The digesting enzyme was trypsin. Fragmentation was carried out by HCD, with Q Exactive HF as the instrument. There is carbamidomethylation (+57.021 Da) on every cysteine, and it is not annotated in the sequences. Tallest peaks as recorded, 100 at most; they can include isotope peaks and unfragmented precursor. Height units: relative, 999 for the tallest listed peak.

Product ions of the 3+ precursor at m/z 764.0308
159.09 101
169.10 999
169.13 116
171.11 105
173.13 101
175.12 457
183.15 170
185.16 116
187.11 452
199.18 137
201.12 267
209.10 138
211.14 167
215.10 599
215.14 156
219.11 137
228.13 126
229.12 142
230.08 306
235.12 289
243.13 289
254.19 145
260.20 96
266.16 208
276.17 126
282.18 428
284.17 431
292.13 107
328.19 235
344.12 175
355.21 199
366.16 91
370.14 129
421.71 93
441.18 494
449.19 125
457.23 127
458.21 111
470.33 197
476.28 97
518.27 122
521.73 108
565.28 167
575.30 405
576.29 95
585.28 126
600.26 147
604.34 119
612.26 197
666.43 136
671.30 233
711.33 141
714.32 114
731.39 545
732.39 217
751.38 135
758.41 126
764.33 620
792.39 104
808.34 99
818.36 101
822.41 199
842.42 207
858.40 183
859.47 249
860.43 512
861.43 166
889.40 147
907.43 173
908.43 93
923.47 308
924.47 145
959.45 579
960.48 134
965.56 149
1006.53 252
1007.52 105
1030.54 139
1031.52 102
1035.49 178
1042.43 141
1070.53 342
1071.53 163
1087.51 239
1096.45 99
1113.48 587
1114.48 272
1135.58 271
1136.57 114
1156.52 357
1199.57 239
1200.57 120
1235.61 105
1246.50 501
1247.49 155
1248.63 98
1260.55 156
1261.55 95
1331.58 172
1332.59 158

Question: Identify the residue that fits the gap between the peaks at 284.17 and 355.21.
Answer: The gap equals 71.04 and corresponds to alanine (A), which has a residue mass of 71.04.

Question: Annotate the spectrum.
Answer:
284.17  y2 +HK
355.21  y3 +A
518.27  y4 +Y
575.30  y5 +G
731.39  y7 +GV
860.43  y8 +E
1030.54  y10 +AV
1248.63  y12 +AF
230.08  b2 +ND
344.12  b3 +N
808.34  b7
1042.43  b9 +YA
521.73  b9^2
1113.48  b10 +A
1260.55  b11 +F
1331.58  b12 +A
858.40  b16^2
266.16  y2-H2O
842.42  y8-H2O
421.71  y8-H2O^2
1096.45  b10-NH3
292.13  internal-GYA
366.16  internal-PHM
600.26  internal-PHMYA
671.30  internal-PHMYAA
732.39  y7 13C
861.43  y8 13C
1114.48  b10 13C
1332.59  b12 13C

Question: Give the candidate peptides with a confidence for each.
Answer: NDNVPHMYAAFAVEGVGYAHK (prob. 99%)

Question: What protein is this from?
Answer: Cytochrome b-c1 complex subunit 1, mitochondrial (ucr-1, P98080, Caenorhabditis elegans), residues 267 to 287.